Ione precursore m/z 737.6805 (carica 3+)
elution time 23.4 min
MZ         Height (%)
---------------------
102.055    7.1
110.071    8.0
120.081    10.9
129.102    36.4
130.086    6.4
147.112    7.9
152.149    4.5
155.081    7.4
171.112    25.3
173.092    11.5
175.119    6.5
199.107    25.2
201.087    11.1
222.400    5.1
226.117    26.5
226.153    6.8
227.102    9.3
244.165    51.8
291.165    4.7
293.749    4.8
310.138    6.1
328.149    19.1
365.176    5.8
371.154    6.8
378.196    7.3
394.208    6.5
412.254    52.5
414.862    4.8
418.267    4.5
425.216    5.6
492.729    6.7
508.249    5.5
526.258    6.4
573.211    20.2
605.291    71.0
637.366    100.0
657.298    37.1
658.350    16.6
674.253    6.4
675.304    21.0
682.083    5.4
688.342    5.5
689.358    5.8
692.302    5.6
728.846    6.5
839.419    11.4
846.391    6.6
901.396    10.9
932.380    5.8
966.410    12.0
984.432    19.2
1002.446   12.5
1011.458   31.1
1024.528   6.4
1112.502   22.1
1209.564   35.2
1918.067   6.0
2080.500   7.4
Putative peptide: EANKTMPETPTGDSDPQPAPK [near certain, 99%]
Chemical formula: C92H147N25O36S
Bond coverage: 11 of 20
Organism: Homo sapiens
Neutral mass: 2210.020 Da
Residues the ladder does not order: E1-A2, N3-M6, P7-E8, G12-D13, S14-D15, P16-Q17, P18-A19
Identified fragments: a1 at 102.055 | y1-H2O at 129.102 | y1-NH3 at 130.086 | y1 at 147.112 | internal-TP-CO at 171.112 | a2 at 173.092 | internal-TP at 199.107 | b2 at 201.087 | internal-PQ at 226.117 | y2-H2O at 226.153 | internal-PE at 227.102 | y2 at 244.165 | internal-PET-H2O at 310.138 | internal-PET at 328.149 | internal-PTGD at 371.154 | internal-PQPA at 394.208 | y4 at 412.254 | b4-H2O at 425.216 | b9-H2O²⁺ at 492.729 | b5-H2O at 526.258 | internal-PTGDSD at 573.211 | y12²⁺ at 605.291 | y6 at 637.366 | b6-H2O at 657.298 | b6 at 675.304 | y8 at 839.419 | b8 at 901.396 | b19²⁺ at 984.432 | b9 at 1002.446 | y10 at 1011.458 | y11 at 1112.502 | y12 at 1209.564

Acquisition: Source organism: Homo sapiens. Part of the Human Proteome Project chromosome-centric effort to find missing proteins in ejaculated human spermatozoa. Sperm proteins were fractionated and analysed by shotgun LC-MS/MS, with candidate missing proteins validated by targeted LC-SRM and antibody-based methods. The sample: material: ejaculated spermatozoa. Fragmentation method: HCD.